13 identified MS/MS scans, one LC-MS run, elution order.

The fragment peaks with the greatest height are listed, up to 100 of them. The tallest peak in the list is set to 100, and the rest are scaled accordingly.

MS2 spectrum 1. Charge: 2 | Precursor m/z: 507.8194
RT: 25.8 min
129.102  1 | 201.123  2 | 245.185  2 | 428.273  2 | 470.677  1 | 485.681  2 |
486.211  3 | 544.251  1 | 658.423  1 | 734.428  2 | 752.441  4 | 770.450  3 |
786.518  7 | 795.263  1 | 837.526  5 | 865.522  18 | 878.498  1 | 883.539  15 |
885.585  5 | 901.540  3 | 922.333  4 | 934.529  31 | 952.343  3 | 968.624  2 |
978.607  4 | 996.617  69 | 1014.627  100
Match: EVKRKELL (firm, 99%)
Measured neutral mass: 1013.624 Da
Fragment annotation: 245.185 -> y(2); 658.423 -> y(5); 786.518 -> y(6); 885.585 -> y(7); 770.450 -> b(6); 883.539 -> b(7); 752.441 -> b(6)-H2O; 865.522 -> b(7)-H2O; 201.123 -> a(2); 1014.627 -> parent

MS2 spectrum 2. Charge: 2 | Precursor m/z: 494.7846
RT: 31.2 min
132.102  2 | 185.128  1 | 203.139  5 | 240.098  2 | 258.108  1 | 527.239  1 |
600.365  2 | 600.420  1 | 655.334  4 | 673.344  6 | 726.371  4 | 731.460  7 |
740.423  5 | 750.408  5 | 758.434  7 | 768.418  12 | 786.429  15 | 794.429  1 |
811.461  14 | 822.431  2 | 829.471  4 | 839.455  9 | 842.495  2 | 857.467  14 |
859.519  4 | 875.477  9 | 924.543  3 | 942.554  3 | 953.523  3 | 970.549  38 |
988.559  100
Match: EQMRKIAL (firm, 99%)
Measured neutral mass: 987.555 Da
Fragment annotation: 132.102 -> y(1); 203.139 -> y(2); 600.420 -> y(5); 731.460 -> y(6); 859.519 -> y(7); 258.108 -> b(2); 673.344 -> b(5); 786.429 -> b(6); 857.467 -> b(7); 185.128 -> y(2)-H2O; 842.495 -> y(7)-NH3; 240.098 -> b(2)-H2O; 527.239 -> b(4)-H2O; 655.334 -> b(5)-H2O; 768.418 -> b(6)-H2O; 839.455 -> b(7)-H2O; 758.434 -> a(6); 829.471 -> a(7); 988.559 -> parent

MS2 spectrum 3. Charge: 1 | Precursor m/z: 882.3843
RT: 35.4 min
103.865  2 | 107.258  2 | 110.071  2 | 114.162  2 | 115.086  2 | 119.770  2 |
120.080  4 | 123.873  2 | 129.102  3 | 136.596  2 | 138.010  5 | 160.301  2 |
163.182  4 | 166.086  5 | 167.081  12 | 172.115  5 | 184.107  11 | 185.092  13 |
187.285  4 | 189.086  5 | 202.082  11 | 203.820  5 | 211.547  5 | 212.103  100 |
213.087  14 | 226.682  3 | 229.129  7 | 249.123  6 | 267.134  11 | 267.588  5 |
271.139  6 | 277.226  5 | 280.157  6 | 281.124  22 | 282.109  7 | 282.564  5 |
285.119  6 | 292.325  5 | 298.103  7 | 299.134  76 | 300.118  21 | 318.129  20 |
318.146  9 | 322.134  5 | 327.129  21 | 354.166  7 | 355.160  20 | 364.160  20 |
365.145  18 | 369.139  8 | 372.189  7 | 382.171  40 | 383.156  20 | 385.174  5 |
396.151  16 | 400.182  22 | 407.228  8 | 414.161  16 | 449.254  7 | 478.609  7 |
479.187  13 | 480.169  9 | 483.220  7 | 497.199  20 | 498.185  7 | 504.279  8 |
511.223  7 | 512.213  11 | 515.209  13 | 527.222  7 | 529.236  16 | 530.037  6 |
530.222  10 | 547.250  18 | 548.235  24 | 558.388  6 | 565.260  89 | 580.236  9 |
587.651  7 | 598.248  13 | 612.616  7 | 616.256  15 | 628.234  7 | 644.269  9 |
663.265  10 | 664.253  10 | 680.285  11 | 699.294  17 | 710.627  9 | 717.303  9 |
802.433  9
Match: TTDPNSTF (firm, 99%)
Measured neutral mass: 881.377 Da
Fragment annotation: 166.086 -> y(1); 267.134 -> y(2); 354.166 -> y(3); 565.260 -> y(5); 680.285 -> y(6); 318.129 -> b(3); 616.256 -> b(6); 717.303 -> b(7); 249.123 -> y(2)-H2O; 547.250 -> y(5)-H2O; 548.235 -> y(5)-NH3; 663.265 -> y(6)-NH3; 598.248 -> b(6)-H2O; 699.294 -> b(7)-H2O; 281.124 -> internal-PNS-H2O; 299.134 -> internal-PNS; 327.129 -> internal-DPN; 400.182 -> internal-PNST; 414.161 -> internal-DPNS; 120.080 -> imm. F

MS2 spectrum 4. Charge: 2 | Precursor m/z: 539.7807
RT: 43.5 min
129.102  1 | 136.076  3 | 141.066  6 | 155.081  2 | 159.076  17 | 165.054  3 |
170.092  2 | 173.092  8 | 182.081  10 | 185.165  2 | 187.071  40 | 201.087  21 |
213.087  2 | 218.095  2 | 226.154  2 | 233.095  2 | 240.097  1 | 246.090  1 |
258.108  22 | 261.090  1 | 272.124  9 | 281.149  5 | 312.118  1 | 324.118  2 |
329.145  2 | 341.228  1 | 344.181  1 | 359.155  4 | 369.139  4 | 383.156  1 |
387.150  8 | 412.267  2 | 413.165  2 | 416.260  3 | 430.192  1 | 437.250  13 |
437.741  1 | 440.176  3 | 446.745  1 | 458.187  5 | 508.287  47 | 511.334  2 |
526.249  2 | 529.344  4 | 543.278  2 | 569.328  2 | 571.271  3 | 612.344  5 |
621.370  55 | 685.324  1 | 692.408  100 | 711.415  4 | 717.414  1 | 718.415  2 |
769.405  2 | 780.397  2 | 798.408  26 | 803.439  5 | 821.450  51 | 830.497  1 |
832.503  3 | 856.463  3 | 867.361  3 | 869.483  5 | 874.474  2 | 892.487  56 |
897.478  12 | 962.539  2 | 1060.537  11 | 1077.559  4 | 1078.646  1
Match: GEAEALARVY (firm, 99%)
Measured neutral mass: 1077.547 Da
Fragment annotation: 182.081 -> y(1); 281.149 -> y(2); 437.250 -> y(3); 508.287 -> y(4); 621.370 -> y(5); 692.408 -> y(6); 821.450 -> y(7); 892.487 -> y(8); 446.745 -> y(8)^2; 187.071 -> b(2); 258.108 -> b(3); 387.150 -> b(4); 458.187 -> b(5); 571.271 -> b(6); 798.408 -> b(8); 897.478 -> b(9); 803.439 -> y(7)-H2O; 874.474 -> y(8)-H2O; 437.741 -> y(8)-H2O^2; 240.097 -> b(3)-H2O; 369.139 -> b(4)-H2O; 440.176 -> b(5)-H2O; 780.397 -> b(8)-H2O; 159.076 -> a(2); 359.155 -> a(4); 430.192 -> a(5); 543.278 -> a(6); 869.483 -> a(9); 173.092 -> internal-EA-CO; 201.087 -> internal-EA; 272.124 -> internal-AEA; 341.228 -> internal-LAR; 412.267 -> internal-ALAR; 136.076 -> imm. Y

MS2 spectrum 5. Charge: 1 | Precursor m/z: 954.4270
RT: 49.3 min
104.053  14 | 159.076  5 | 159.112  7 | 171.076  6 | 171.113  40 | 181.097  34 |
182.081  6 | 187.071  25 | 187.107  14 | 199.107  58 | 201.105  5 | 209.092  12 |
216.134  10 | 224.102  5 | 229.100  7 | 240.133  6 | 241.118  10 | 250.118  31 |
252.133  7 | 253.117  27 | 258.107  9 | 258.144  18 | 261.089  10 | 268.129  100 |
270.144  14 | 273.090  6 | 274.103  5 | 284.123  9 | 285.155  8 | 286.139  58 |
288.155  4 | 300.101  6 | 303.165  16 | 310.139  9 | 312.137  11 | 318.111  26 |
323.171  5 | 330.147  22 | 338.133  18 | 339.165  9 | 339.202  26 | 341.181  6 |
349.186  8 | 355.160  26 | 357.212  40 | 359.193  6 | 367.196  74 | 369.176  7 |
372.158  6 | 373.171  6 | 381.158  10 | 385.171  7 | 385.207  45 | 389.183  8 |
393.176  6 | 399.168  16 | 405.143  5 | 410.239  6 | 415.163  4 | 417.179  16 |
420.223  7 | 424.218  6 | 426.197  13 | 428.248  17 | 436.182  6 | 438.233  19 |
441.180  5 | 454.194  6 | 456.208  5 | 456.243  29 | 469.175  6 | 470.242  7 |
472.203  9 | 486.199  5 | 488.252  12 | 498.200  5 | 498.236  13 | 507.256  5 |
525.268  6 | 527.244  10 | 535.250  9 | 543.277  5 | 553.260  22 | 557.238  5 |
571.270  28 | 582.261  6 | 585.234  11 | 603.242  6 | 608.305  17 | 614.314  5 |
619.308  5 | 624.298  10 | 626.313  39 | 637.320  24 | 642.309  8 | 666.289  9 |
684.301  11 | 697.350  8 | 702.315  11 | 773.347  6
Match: GEMPTSVAY (good, 90%)
Measured neutral mass: 953.420 Da
Fragment annotation: 182.081 -> y(1); 253.117 -> y(2); 637.320 -> y(6); 187.071 -> b(2); 318.111 -> b(3); 415.163 -> b(4); 603.242 -> b(6); 702.315 -> b(7); 773.347 -> b(8); 619.308 -> y(6)-H2O; 498.200 -> b(5)-H2O; 585.234 -> b(6)-H2O; 684.301 -> b(7)-H2O; 159.076 -> a(2); 104.053 -> imm. M

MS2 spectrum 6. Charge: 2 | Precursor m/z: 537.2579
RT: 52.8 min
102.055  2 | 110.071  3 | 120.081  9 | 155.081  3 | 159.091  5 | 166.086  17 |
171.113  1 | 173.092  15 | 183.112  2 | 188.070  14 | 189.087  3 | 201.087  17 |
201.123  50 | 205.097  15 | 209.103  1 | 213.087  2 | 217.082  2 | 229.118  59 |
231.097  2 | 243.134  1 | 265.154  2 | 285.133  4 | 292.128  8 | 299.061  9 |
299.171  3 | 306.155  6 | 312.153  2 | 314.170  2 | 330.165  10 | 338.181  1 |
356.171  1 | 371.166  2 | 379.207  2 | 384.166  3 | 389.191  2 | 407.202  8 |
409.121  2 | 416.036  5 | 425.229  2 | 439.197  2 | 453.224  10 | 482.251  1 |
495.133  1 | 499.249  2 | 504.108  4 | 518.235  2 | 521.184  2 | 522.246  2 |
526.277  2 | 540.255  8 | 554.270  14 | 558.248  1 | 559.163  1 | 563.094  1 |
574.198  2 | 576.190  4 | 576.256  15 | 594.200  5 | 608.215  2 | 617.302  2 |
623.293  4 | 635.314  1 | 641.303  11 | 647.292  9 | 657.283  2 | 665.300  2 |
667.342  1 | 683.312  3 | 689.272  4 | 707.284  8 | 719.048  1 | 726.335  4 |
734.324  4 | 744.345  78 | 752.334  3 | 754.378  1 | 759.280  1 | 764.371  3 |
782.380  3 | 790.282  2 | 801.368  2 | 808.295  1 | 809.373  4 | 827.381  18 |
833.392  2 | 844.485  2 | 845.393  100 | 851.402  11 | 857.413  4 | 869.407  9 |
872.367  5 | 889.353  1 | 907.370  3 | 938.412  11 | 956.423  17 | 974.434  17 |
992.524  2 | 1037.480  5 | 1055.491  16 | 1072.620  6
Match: VETPAHFSW (firm, 99%)
Measured neutral mass: 1072.501 Da
Fragment annotation: 205.097 -> y(1); 292.128 -> y(2); 439.197 -> y(3); 576.256 -> y(4); 647.292 -> y(5); 744.345 -> y(6); 845.393 -> y(7); 974.434 -> y(8); 229.118 -> b(2); 330.165 -> b(3); 635.314 -> b(6); 782.380 -> b(7); 869.407 -> b(8); 558.248 -> y(4)-H2O; 726.335 -> y(6)-H2O; 827.381 -> y(7)-H2O; 956.423 -> y(8)-H2O; 312.153 -> b(3)-H2O; 617.302 -> b(6)-H2O; 764.371 -> b(7)-H2O; 851.402 -> b(8)-H2O; 201.123 -> a(2); 209.103 -> internal-AH; 213.087 -> internal-ET-H2O; 231.097 -> internal-ET; 285.133 -> internal-HF; 306.155 -> internal-PAH; 356.171 -> internal-AHF; 407.202 -> internal-TPAH; 453.224 -> internal-PAHF; 540.255 -> internal-PAHFS; 102.055 -> imm. E; 110.071 -> imm. H; 120.081 -> imm. F; 159.091 -> imm. W

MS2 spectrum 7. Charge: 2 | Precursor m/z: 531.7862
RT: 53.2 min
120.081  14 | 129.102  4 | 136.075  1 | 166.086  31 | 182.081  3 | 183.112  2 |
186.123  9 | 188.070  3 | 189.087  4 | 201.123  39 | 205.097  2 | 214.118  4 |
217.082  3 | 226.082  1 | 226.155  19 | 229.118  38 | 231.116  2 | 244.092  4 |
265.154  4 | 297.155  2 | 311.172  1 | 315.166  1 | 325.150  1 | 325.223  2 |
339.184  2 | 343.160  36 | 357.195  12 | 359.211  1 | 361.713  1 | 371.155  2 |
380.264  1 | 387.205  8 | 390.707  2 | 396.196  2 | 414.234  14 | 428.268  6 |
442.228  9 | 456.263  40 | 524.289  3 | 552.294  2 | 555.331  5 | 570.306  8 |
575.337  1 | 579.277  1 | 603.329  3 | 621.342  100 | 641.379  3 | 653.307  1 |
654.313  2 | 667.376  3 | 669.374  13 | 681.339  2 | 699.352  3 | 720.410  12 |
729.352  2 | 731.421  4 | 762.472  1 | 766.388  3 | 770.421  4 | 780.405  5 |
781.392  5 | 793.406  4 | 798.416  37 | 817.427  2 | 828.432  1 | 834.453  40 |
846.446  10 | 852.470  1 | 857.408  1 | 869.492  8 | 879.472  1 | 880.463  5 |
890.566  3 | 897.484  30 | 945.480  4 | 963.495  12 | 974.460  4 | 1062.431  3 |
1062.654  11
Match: VENVPKMVF (firm, 99%)
Measured neutral mass: 1061.558 Da
Fragment annotation: 166.086 -> y(1); 265.154 -> y(2); 396.196 -> y(3); 524.289 -> y(4); 621.342 -> y(5); 311.172 -> y(5)^2; 720.410 -> y(6); 834.453 -> y(7); 963.495 -> y(8); 229.118 -> b(2); 343.160 -> b(3); 442.228 -> b(4); 667.376 -> b(6); 798.416 -> b(7); 897.484 -> b(8); 817.427 -> y(7)-NH3; 945.480 -> y(8)-H2O; 325.150 -> b(3)-H2O; 780.405 -> b(7)-H2O; 781.392 -> b(7)-NH3; 390.707 -> b(7)-H2O^2; 879.472 -> b(8)-H2O; 880.463 -> b(8)-NH3; 201.123 -> a(2); 315.166 -> a(3); 414.234 -> a(4); 770.421 -> a(7); 869.492 -> a(8); 186.123 -> internal-NV-CO; 214.118 -> internal-NV; 226.082 -> internal-EN-H2O; 226.155 -> internal-PK; 231.116 -> internal-MV; 244.092 -> internal-EN; 325.223 -> internal-VPK; 357.195 -> internal-PKM; 359.211 -> internal-KMV; 456.263 -> internal-VPKM; 120.081 -> imm. F

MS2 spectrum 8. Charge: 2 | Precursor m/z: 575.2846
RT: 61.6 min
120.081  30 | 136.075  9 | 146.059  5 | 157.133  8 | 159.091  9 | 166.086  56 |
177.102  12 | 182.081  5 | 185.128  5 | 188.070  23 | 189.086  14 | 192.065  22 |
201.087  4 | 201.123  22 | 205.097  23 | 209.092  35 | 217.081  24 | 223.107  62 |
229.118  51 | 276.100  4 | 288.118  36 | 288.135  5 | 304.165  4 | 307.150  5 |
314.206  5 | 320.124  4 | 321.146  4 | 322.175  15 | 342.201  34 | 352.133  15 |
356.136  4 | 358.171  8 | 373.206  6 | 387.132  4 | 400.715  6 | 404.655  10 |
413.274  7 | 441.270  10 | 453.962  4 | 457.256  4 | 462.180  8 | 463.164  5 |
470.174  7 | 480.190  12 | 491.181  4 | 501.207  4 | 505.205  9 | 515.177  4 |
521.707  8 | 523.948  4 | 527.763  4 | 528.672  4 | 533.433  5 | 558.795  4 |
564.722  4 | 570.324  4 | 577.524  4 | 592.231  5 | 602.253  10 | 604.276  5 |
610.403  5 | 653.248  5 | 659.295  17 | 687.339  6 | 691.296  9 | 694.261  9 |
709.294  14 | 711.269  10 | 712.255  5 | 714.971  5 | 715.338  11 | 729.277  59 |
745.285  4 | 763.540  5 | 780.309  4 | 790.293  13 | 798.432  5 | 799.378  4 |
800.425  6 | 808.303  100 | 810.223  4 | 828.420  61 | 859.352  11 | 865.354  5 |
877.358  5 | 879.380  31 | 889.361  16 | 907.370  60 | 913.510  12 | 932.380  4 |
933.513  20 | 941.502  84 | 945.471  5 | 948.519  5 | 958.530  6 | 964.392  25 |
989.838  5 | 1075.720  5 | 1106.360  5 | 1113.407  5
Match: VELVTQQM[+15.9949]W (firm, 99%)
Measured neutral mass: 1148.555 Da
Fragment annotation: 205.097 -> y(1); 352.133 -> y(2); 480.190 -> y(3); 709.294 -> y(5); 229.118 -> b(2); 342.201 -> b(3); 441.270 -> b(4); 798.432 -> b(7); 945.471 -> b(8); 288.135 -> y(2)-CH4SO; 462.180 -> y(3)-H2O; 463.164 -> y(3)-NH3; 201.123 -> a(2); 314.206 -> a(3); 413.274 -> a(4); 159.091 -> imm. W

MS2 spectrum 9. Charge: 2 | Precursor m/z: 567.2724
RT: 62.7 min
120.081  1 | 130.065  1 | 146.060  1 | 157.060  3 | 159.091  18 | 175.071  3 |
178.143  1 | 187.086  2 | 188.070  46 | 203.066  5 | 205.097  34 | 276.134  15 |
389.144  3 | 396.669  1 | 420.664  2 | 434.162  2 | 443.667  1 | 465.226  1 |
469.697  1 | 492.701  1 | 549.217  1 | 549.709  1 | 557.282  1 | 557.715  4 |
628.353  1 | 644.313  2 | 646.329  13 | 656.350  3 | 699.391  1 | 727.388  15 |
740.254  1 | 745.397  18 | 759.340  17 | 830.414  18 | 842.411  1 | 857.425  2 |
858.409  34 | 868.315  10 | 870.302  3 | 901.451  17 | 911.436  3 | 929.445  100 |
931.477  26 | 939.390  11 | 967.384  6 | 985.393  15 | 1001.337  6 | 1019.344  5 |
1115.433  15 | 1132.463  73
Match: SDWVRDVAW (firm, 99%)
Measured neutral mass: 1132.530 Da
Fragment annotation: 205.097 -> y(1); 276.134 -> y(2); 646.329 -> y(5); 745.397 -> y(6); 931.477 -> y(7); 203.066 -> b(2); 389.144 -> b(3); 644.313 -> b(5); 759.340 -> b(6); 858.409 -> b(7); 929.445 -> b(8); 465.226 -> b(8)^2; 187.086 -> y(1)-H2O; 727.388 -> y(6)-H2O; 911.436 -> b(8)-H2O; 175.071 -> a(2); 830.414 -> a(7); 901.451 -> a(8); 557.282 -> internal-DWVR; 159.091 -> imm. W

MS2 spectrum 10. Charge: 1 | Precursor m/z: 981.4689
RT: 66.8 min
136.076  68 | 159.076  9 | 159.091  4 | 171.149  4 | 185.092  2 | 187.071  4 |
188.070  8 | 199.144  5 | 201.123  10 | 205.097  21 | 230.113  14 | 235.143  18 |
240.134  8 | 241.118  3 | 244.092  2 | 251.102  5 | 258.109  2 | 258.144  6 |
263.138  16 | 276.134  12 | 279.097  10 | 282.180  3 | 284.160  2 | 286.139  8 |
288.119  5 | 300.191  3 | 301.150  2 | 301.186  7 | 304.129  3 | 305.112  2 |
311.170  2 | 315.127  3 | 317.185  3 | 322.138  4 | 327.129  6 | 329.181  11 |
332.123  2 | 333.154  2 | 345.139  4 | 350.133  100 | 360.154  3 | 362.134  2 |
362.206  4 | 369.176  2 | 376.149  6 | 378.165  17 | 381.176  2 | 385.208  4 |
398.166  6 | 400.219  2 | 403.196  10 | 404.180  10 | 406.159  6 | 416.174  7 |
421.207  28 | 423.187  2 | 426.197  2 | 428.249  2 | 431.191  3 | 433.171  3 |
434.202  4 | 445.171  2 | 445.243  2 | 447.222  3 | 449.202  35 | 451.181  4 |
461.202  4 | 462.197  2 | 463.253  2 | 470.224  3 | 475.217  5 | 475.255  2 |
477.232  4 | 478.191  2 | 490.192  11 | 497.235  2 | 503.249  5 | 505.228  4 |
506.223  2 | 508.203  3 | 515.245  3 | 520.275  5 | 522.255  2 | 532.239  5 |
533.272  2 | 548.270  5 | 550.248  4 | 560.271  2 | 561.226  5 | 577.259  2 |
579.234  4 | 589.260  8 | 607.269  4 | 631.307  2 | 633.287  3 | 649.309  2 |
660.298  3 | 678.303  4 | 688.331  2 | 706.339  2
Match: ADYVVTGAW (firm, 99%)
Measured neutral mass: 980.462 Da
Fragment annotation: 205.097 -> y(1); 276.134 -> y(2); 333.154 -> y(3); 434.202 -> y(4); 533.272 -> y(5); 187.071 -> b(2); 350.133 -> b(3); 449.202 -> b(4); 548.270 -> b(5); 706.339 -> b(7); 431.191 -> b(4)-H2O; 631.307 -> b(6)-H2O; 688.331 -> b(7)-H2O; 159.076 -> a(2); 322.138 -> a(3); 421.207 -> a(4); 520.275 -> a(5); 171.149 -> internal-VV-CO; 199.144 -> internal-VV; 201.123 -> internal-VT; 230.113 -> internal-TGA; 235.143 -> internal-YV-CO; 240.134 -> internal-VTG-H2O; 251.102 -> internal-DY-CO; 258.144 -> internal-VTG; 263.138 -> internal-YV; 279.097 -> internal-DY; 282.180 -> internal-VVT-H2O; 300.191 -> internal-VVT; 329.181 -> internal-VTGA; 362.206 -> internal-YVV; 378.165 -> internal-DYV; 463.253 -> internal-YVVT; 477.232 -> internal-DYVV; 136.076 -> imm. Y; 159.091 -> imm. W

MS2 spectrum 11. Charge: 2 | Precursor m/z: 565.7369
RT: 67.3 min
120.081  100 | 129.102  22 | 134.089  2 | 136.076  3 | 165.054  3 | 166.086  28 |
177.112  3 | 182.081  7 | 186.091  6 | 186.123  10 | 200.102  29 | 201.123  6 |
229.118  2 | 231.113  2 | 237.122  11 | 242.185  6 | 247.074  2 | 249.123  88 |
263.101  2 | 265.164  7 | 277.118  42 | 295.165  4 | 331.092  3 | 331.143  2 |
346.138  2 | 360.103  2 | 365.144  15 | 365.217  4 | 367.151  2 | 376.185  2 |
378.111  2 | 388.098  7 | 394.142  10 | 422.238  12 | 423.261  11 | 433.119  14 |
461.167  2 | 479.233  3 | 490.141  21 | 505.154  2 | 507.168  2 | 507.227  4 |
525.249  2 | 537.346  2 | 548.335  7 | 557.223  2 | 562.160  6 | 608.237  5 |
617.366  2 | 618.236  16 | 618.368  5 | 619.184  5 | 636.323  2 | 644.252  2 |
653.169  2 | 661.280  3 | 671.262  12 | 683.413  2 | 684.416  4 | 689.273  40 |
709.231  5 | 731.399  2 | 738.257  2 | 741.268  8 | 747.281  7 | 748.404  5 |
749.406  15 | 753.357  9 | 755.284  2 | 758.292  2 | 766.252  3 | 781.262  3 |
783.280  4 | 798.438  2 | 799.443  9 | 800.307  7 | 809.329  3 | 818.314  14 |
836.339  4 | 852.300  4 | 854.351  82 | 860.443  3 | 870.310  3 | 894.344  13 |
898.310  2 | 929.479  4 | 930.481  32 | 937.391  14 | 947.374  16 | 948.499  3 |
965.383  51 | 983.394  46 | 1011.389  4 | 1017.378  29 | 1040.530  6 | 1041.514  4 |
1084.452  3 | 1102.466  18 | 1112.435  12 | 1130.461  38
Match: FECPECGKAF (firm, 99%)
Measured neutral mass: 1129.459 Da
Fragment annotation: 166.086 -> y(1); 237.122 -> y(2); 365.217 -> y(3); 422.238 -> y(4); 525.249 -> y(5); 854.351 -> y(8); 983.394 -> y(9); 277.118 -> b(2); 709.231 -> b(6); 766.252 -> b(7); 894.344 -> b(8); 965.383 -> b(9); 836.339 -> y(8)-H2O; 947.374 -> b(9)-H2O; 249.123 -> a(2); 738.257 -> a(7); 937.391 -> a(9); 557.223 -> parent-NH3^2; 1130.461 -> parent; 186.123 -> internal-GK; 433.119 -> internal-CPEC; 120.081 -> imm. F

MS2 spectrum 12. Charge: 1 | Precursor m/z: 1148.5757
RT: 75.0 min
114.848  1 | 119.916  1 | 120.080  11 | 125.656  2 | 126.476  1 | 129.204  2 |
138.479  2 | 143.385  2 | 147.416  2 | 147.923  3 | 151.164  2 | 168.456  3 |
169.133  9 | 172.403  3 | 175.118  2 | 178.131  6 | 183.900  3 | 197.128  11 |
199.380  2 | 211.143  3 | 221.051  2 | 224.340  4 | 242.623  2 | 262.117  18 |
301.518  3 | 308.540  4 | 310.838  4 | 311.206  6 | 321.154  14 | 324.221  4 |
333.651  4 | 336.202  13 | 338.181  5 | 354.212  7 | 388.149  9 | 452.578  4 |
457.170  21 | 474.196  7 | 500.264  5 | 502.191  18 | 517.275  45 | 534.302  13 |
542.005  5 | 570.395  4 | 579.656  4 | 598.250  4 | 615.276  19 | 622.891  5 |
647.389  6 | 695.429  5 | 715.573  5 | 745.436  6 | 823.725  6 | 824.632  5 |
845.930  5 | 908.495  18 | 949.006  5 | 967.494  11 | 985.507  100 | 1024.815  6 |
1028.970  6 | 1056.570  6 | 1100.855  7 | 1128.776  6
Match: [-17.0265]-QEFNLPVRY (firm, 99%)
Measured neutral mass: 1147.568 Da
Fragment annotation: 338.181 -> y(2); 534.302 -> y(4); 647.389 -> y(5); 908.495 -> y(7); 388.149 -> b(3); 502.191 -> b(4); 615.276 -> b(5); 967.494 -> b(8); 517.275 -> y(4)-NH3; 598.250 -> b(5)-NH3; 474.196 -> a(4); 120.080 -> imm. F

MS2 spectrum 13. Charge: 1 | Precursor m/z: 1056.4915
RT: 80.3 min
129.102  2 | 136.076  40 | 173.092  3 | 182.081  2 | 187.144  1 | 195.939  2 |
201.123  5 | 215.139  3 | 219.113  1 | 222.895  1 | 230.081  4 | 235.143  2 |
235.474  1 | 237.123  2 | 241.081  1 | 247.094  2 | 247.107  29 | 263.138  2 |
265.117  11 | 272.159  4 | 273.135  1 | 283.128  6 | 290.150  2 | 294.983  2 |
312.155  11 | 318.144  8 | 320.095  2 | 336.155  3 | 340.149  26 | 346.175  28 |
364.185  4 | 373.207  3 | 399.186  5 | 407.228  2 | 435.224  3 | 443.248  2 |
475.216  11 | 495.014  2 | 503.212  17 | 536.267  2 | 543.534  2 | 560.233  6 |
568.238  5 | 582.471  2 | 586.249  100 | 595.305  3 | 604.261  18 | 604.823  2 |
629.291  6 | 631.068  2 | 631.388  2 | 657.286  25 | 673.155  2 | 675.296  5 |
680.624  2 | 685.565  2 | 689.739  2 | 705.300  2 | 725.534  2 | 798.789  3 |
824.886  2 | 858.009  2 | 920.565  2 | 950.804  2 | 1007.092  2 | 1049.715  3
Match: [-17.0265]-QEVYTAVTY (firm, 99%)
Measured neutral mass: 1055.484 Da
Fragment annotation: 182.081 -> y(1); 283.128 -> y(2); 241.081 -> b(2); 340.149 -> b(3); 503.212 -> b(4); 604.261 -> b(5); 675.296 -> b(6); 265.117 -> y(2)-H2O; 364.185 -> y(3)-H2O; 435.224 -> y(4)-H2O; 536.267 -> y(5)-H2O; 586.249 -> b(5)-H2O; 657.286 -> b(6)-H2O; 312.155 -> a(3); 475.216 -> a(4); 173.092 -> internal-TA; 201.123 -> internal-VT; 235.143 -> internal-VY-CO; 263.138 -> internal-VY; 272.159 -> internal-TAV; 318.144 -> internal-YTA-H2O; 336.155 -> internal-YTA; 373.207 -> internal-TAVT; 136.076 -> imm. Y

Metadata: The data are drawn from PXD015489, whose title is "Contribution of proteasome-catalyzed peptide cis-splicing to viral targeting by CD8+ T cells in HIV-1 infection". organism=Homo sapiens. The study asks whether proteasome-catalyzed peptide cis-splicing generates HLA class I-bound HIV-1 epitopes on infected cells. HLA-I peptides were immunoprecipitated from HIV-1-infected and uninfected human cell lines (C8166 T cells and CD4.221 single HLA allele transfectants) and sequenced de novo by LC-MS/MS to find spliced viral peptides. Experimental condition: strain: C8166; material: T cell line cells; treatment: HIV-1 IIIB infection; extract: HLA class I-bound peptides (W6/32 immunoprecipitation). The peptides were measured without protease digestion. What were the spectra measured on? Orbitrap Fusion Lumos.